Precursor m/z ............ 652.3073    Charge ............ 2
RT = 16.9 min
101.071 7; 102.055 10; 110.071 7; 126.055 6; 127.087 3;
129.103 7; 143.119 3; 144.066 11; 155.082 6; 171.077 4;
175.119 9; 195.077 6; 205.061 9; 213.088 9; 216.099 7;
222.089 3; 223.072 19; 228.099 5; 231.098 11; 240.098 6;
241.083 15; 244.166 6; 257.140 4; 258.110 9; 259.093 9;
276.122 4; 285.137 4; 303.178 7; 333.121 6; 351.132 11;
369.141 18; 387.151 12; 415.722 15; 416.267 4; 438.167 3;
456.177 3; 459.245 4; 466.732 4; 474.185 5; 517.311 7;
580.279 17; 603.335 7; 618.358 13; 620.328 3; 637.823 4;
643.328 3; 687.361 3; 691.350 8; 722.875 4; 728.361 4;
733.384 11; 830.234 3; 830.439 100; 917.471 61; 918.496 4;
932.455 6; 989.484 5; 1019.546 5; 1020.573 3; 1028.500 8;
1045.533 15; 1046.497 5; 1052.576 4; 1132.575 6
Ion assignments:
- imm(Q), 101.071
- imm(E), 102.055
- a1, 144.066
- y1, 175.119
- int(PD), 213.088
- int(SQ), 216.099
- a2, 231.098
- b2-H2O, 241.083
- b2, 259.093
- y2, 303.178
- b3-H2O, 369.141
- b3, 387.151
- y7^2, 415.722
- y3, 416.267
- b4-H2O, 456.177
- b4, 474.185
- y4, 517.311
- y5, 618.358
- y6, 733.384
- y7, 830.439
- y8, 917.471
- y9-NH3, 1028.500
- y9, 1045.533
Proposed peptide: (+42.01)-ESQSPDTTIQR
Probability: 99%
Matched intensity: 61%
Bonds covered: 9 of 10
Source protein: Transportin-1 (TNPO1, Q92973)
Protein's organism: Homo sapiens
Neutral mass: 1302.600 Da

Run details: The material is from Homo sapiens. Proteins were subjected to digestion with trypsin. How were the ions fragmented? By HCD.